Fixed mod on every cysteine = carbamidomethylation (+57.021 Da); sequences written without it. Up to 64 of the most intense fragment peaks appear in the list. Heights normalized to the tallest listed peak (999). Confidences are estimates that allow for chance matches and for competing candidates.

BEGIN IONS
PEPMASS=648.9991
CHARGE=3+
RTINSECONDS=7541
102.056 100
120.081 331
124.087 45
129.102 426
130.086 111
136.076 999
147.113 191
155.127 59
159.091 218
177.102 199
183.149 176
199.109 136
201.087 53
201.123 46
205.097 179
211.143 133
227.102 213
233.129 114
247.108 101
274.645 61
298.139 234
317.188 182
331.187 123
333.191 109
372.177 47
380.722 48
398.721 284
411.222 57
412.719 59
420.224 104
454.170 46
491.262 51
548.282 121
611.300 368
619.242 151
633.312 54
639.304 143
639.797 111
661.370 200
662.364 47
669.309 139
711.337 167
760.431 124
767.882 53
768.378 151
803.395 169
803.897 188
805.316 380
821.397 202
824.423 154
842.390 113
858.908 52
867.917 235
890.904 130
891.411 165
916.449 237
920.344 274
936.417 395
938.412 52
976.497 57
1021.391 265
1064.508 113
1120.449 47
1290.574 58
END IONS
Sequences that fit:
1. LPEAIEEVKN(deam)GGWTSWK (confident, 99%)
Calculated monoisotopic mass: 1943.9629 Da | Error: +6.5 ppm | Measured neutral mass: 1943.975 Da | Order taken from the database: E6-V8, G11-T14
Interpreted peaks: 102.056 Imm-E, 129.102 y1-H2O, 130.086 y1-NH3, 147.113 y1, 159.091 Imm-W, 183.149 a2, 211.143 b2, 298.139 internal-PEA, 333.191 y2, 372.177 internal-IEE, 411.222 b4, 420.224 y3, 611.300 b12-NH3^2, 669.309 internal-PEAIEE, 711.337 y12^2, 767.882 y13^2, 803.395 y14^2, 803.897 y14^2 13C, 821.397 y7, 858.908 y15-H2O^2, 867.917 y15^2, 891.411 b16-NH3^2, 916.449 y16^2, 936.417 y8, 1064.508 y9

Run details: Organism(s): Homo sapiens. For digestion, trypsin was used. For these spectra the fragmentation method was HCD.